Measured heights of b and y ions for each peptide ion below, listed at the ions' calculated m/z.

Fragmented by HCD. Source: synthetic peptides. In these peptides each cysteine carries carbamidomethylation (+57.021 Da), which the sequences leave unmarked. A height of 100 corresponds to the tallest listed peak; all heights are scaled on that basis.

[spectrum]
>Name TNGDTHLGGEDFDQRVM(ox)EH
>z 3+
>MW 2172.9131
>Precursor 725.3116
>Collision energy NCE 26
- 718.299 : 100 <y12^2>
- 408.195 : 83 <y6^2>
- 156.077 : 67 <y1>
- 774.841 : 42 <y13^2>
- 979.919 : 42 <y17^2>
- 539.243 : 33 <y8^2>
- 739.337 : 33 <b7>
- 843.370 : 33 <y14^2>
- 216.098 : 25 <b2>
- 893.894 : 25 <y15^2>
- 1009.929 : 25 <b18^2>
- 626.253 : 17 <b6>
- 1097.449 : 17 <b11>
- 1359.545 : 17 <b13>
- 285.119 : 8 <y2>
- 388.146 : 8 <b4>
- 596.756 : 8 <y9^2>
- 680.276 : 8 <b13^2>
- 689.788 : 8 <y11^2>
- 945.408 : 8 <b17^2>

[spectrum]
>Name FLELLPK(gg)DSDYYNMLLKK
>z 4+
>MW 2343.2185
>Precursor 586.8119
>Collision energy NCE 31
- 864.935 : 100 <y13^2>
- 576.959 : 73 <y13^3>
- 261.160 : 27 <b2>
- 390.202 : 22 <b3>
- 695.340 : 20 <y11^2>
- 503.286 : 18 <b4>
- 921.477 : 18 <y14^2>
- 746.459 : 16 <y6>
- 614.654 : 15 <y14^3>
- 501.376 : 10 <y4>
- 632.416 : 9 <y5>
- 275.208 : 8 <y2>
- 536.797 : 8 <y8^2>
- 816.409 : 8 <y12^2>
- 388.292 : 7 <y3>
- 616.370 : 7 <b5>
- 856.912 : 7 <b13^2>
- 909.523 : 7 <y7>
- 147.113 : 6 <y1>
- 637.826 : 6 <y10^2>
- 373.733 : 3 <y6^2>
- 978.019 : 3 <y15^2>
- 1072.586 : 3 <y8>
- 594.310 : 2 <y9^2>
- 1274.645 : 2 <y10>
- 1389.672 : 2 <y11>

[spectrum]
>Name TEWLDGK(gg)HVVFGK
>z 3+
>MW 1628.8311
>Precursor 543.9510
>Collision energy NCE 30
- 700.378 : 100 <y11^2>
- 607.338 : 51 <y10^2>
- 231.098 : 40 <b2>
- 550.796 : 37 <y9^2>
- 351.203 : 25 <y3>
- 493.283 : 22 <y8^2>
- 1100.585 : 18 <y9>
- 204.134 : 17 <y2>
- 450.271 : 14 <y4>
- 686.398 : 11 <y6>
- 417.177 : 9 <b3>
- 985.558 : 8 <y8>
- 549.340 : 7 <y5>
- 764.899 : 7 <y12^2>
- 147.113 : 6 <y1>
- 1213.669 : 3 <y10>
- 343.703 : 2 <y6^2>
- 464.772 : 2 <y7^2>
- 928.536 : 1 <y7>

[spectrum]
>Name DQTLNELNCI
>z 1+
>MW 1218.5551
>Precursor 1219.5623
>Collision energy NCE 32
- 244.093 : 100 <b2>
- 701.310 : 61 <b6>
- 345.140 : 56 <b3>
- 458.225 : 41 <b4>
- 292.133 : 35 <y2>
- 406.175 : 25 <y3>
- 572.267 : 13 <b5>
- 814.394 : 10 <b7>
- 762.345 : 7 <y6>
- 519.260 : 6 <y4>
- 1088.468 : 4 <b9>
- 928.437 : 2 <b8>

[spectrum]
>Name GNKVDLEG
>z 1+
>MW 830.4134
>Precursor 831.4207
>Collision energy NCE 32
- 399.235 : 100 <b4>
- 514.262 : 56 <b5>
- 627.346 : 40 <b6>
- 300.167 : 31 <b3>
- 756.389 : 24 <b7>
- 660.356 : 15 <y6>
- 172.072 : 7 <b2>
- 205.082 : 2 <y2>